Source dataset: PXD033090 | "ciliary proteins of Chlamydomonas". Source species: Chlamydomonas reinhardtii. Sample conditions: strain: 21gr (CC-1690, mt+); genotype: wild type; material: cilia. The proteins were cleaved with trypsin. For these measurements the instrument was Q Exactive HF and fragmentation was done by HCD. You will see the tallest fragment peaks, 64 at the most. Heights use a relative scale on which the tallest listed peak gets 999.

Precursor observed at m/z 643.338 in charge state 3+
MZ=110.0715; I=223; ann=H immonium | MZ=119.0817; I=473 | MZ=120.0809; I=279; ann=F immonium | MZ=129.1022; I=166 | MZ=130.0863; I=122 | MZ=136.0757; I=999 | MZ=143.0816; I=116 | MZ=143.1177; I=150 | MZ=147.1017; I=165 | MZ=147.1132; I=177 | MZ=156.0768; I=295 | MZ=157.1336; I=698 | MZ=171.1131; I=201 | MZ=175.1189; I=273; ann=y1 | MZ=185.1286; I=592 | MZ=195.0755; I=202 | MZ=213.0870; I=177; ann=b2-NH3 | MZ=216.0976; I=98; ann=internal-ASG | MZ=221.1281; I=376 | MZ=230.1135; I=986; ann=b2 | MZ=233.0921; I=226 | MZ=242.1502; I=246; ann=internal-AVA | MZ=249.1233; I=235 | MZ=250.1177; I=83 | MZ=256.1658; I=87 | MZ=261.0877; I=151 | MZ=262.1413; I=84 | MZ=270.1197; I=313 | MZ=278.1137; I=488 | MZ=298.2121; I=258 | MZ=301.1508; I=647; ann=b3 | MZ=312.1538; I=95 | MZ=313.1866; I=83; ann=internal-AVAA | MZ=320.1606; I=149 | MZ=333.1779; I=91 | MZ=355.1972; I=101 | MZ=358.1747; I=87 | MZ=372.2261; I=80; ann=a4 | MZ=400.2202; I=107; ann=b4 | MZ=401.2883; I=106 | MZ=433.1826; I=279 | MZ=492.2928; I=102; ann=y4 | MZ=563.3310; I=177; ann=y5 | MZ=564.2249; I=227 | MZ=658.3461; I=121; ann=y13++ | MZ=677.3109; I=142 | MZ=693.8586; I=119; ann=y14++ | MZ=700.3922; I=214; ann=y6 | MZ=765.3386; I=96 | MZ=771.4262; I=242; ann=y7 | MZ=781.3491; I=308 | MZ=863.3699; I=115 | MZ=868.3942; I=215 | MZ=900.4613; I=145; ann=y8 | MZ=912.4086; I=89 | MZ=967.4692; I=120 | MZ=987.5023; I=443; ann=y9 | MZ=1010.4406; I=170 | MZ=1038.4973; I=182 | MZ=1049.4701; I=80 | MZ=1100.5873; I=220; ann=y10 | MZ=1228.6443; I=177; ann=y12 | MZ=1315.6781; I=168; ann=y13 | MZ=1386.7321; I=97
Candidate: TQAVAAASGALSEAHAAFVR
Confidence: 0.99
Formula: C83H134N26O27; Calculated monoisotopic mass: 1926.9912 Da; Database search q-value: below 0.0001; Protein match: Uncharacterized protein (CHLRE_08g367250v5, A0A2K3DGY1); Observed mass: 1926.992 Da; Residues whose order the peaks leave open: T1-Q2, G9-A10, A17-V19